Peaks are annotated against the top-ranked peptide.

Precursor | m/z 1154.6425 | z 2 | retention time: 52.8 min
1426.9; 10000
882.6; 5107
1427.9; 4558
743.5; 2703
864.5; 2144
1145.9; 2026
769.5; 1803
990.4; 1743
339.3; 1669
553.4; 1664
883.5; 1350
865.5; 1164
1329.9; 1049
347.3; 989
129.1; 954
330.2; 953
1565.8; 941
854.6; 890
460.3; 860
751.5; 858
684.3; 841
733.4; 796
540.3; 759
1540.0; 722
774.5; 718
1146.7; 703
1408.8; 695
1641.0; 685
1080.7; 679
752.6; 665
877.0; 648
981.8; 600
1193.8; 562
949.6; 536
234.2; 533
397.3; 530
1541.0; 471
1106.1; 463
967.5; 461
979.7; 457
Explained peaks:
234.2  y(2) +SK
347.3  y(3) +L
460.3  y(4) +I
743.5  y(7) +PSV
1329.9  y(13)
1426.9  y(14) +P
1540.0  y(15) +L
1641.0  y(16) +T
990.4  y(19)^2 +PIK
330.2  b(3) +NSQ
540.3  b(5) +PI
769.5  b(7) +KT
882.6  b(8) +L
979.7  b(9) +P
1565.8  b(15)
129.1  y(1)-H2O
751.5  b(7)-H2O
864.5  b(8)-H2O
774.5  b(15)-H2O^2
854.6  a(8) or y(8)-H2O
1145.9  precursor-H2O^2
883.5  b(8)+i
1427.9  y(14)+i
1541.0  y(15)+i
Proposed peptide: NSQPIKTLPPATSTEPSVILSK - 0.90
Modifications: none | Formula: C102H174N26O34 | Calculated mass: 2307.2686 Da | Error: +0.8 ppm | Residues the ladder does not order: N1-Q3, P4-I5, P10-E15, P16-V18, S21-K22

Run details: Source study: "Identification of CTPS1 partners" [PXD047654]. The sample was prepared from Homo sapiens. Sample details: strain: HEK293T; material: cells; extract: GFP-Trap immunoprecipitate, on-bead tryptic digest. The digest was prepared with trypsin. The mass spectrometer used was Orbitrap Fusion, with HCD as the fragmentation method. Fragment tolerance: 0.5 m/z.